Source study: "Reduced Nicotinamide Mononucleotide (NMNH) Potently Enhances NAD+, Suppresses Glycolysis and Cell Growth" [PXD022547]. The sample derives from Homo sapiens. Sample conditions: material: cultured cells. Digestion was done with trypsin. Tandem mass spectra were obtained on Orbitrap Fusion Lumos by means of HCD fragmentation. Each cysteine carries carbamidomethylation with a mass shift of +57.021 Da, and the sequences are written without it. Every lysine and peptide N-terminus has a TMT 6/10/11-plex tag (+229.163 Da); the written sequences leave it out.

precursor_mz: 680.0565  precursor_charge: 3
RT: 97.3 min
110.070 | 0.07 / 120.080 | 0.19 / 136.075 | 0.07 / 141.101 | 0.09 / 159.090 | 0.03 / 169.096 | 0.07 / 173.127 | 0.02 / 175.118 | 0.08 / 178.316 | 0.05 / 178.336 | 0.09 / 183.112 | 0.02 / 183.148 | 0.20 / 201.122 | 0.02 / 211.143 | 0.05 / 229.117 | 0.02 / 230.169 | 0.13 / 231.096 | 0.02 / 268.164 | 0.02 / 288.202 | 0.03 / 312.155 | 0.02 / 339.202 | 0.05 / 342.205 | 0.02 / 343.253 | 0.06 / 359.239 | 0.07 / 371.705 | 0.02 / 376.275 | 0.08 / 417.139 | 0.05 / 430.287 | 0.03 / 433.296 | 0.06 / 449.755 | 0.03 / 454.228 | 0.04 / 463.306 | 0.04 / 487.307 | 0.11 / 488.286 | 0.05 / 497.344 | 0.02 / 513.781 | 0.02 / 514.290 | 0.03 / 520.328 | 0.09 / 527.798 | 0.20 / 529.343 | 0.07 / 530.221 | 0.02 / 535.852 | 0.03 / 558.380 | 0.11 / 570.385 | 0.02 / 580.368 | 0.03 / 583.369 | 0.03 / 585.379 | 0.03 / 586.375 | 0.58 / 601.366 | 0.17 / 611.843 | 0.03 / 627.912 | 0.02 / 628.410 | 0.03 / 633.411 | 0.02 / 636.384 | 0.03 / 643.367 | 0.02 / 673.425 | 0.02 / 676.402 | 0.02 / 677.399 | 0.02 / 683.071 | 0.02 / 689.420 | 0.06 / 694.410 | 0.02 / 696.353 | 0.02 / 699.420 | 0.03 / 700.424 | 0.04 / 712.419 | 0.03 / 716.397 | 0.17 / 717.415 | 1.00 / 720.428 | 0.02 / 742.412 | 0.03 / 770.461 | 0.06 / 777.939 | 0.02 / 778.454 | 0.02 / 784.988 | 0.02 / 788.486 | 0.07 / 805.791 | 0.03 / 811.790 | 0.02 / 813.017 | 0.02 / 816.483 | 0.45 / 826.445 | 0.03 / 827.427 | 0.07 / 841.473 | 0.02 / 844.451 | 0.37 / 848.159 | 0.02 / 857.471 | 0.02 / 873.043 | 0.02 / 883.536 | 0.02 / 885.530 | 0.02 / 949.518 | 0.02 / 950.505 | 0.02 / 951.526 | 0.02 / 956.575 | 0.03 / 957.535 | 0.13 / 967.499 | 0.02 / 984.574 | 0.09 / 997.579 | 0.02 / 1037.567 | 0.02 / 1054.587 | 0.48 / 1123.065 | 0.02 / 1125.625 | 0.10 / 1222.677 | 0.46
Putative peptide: LSGVMVPAPIQDLEALR
Confidence: 99%
Also possible: none in contention
Elemental formula: C88[13C]4H157N22[15N]O26S
Explained intensity: 74%
Bond coverage: 16 of 16
Species: Homo sapiens
Stretches of unproven order: none
Assigned peaks:
- 141.101: internal-PA-CO
- 169.096: internal-PA
- 175.118: y1
- 183.148: internal-PI-CO
- 201.122: internal-DL-CO
- 211.143: internal-PI
- 229.117: internal-DL
- 230.169: whole tag
- 268.164: internal-VPA
- 288.202: y2
- 339.202: internal-PIQ
- 343.253: b1
- 359.239: y3
- 430.287: b2
- 454.228: internal-PIQD
- 487.307: b3
- 488.286: y4
- 527.798: y9++
- 558.380: a4
- 586.375: b4
- 601.366: y5
- 611.843: y11++
- 689.420: a5
- 696.353: internal-PIQDLE
- 716.397: y6
- 717.415: b5
- 788.486: a6
- 816.483: b6
- 826.445: y7-H2O
- 827.427: y7-NH3
- 844.451: y7
- 956.575: a8
- 957.535: y8
- 984.574: b8
- 1037.567: y9-NH3
- 1054.587: y9
- 1125.625: y10
- 1222.677: y11